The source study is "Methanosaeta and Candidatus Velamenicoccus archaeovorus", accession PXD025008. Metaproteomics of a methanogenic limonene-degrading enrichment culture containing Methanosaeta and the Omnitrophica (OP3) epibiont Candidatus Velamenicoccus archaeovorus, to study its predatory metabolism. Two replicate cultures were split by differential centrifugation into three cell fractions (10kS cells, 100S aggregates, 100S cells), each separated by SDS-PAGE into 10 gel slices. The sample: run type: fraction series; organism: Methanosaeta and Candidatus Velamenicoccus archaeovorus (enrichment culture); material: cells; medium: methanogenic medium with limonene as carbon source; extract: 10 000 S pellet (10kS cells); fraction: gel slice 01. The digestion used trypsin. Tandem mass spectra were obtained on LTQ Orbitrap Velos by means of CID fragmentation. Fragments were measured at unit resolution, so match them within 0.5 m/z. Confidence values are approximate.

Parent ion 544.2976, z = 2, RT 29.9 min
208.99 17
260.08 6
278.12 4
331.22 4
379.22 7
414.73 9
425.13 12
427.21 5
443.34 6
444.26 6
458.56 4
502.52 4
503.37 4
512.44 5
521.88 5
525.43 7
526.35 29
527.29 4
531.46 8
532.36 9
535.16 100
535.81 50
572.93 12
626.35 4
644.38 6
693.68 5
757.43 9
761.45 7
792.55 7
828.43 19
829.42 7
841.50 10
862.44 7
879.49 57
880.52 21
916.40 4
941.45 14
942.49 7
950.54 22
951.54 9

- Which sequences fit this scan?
  HASNSFLALK (secure)

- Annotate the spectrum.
  208.99 = b_2; 260.08 = y_2; 278.12 = b_3-H2O; 331.22 = y_3; 379.22 = b_7 2+; 414.73 = b_8 2+; 427.21 = y_4-NH3; 535.16 = p-H2O 2+; 626.35 = b_6-H2O; 644.38 = b_6; 757.43 = b_7; 792.55 = y_7; 828.43 = b_8; 829.42 = b_8 13C; 862.44 = y_8-NH3; 879.49 = y_8; 880.52 = y_8 13C; 941.45 = b_9; 942.49 = b_9 13C; 950.54 = y_9; 951.54 = y_9 13C

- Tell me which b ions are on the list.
  b2, b6, b7, b8 and b9.

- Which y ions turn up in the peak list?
  y2, y3, y7, y8 and y9.